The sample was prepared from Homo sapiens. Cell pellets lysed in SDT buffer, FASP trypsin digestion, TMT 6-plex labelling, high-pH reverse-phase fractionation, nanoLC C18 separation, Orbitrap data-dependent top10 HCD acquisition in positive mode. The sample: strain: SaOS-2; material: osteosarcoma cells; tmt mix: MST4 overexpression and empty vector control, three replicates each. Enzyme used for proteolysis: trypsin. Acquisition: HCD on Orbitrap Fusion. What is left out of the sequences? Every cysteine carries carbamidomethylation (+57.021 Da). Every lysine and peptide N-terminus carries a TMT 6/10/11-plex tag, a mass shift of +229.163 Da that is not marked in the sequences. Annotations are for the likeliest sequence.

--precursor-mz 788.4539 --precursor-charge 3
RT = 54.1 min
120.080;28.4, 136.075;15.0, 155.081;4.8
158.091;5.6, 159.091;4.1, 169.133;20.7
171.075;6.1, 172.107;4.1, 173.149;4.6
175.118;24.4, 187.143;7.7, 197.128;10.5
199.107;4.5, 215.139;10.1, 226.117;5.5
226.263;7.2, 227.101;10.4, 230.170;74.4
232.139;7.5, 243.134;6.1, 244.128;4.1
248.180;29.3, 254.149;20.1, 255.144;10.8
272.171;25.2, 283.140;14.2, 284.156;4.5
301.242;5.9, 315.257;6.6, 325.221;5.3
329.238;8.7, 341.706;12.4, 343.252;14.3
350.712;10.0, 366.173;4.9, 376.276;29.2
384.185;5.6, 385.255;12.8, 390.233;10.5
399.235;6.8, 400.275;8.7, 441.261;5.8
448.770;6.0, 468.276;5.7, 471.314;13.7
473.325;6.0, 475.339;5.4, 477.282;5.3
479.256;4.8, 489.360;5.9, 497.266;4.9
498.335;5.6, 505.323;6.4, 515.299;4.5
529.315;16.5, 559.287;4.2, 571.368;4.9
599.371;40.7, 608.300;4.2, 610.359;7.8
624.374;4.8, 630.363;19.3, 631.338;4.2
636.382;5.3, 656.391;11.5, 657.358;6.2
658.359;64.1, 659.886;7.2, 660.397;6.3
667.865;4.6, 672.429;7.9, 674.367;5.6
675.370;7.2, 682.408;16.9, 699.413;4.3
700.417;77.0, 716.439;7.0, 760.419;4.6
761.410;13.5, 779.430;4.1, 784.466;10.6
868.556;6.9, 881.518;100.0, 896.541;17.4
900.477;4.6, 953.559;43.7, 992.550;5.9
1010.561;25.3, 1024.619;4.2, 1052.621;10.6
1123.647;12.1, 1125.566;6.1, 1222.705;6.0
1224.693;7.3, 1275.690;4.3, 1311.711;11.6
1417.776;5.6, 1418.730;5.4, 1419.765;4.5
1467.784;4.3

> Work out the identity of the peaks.
PG internal at 155.081, y1-NH3 at 158.091, PV-CO internal at 169.133, y1 at 175.118, TL-CO internal at 187.143, PV internal at 197.128, TP internal at 199.107, TL internal at 215.139, GVS-H2O internal at 226.117, EP internal at 227.101, tag ion at 230.170, LE internal at 243.134, GVS internal at 244.128, PVG internal at 254.149, y2-NH3 at 255.144, y2 at 272.171, PGQ internal at 283.140, a1 at 315.257, b1 at 343.252, PGQT internal at 384.185, y3 at 385.255, b2 at 400.275, y8²⁺ at 441.261, b3 at 471.314, y9-NH3²⁺ at 497.266, y4 at 498.335, b4 at 599.371, PGQTLL internal at 610.359, y20³⁺ at 674.367, b5-H2O at 682.408, b5 at 700.417, y7 at 784.466, y8 at 881.518, b7 at 896.541, b8 at 953.559, y9-H2O at 992.550, y9 at 1010.561, b9 at 1052.621, y10 at 1123.647, b11-H2O at 1222.705, y11 at 1224.693, y12 at 1311.711

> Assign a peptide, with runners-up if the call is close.
LGAQTPVGVSTLEPGQTLLPR
Match probability: 0.99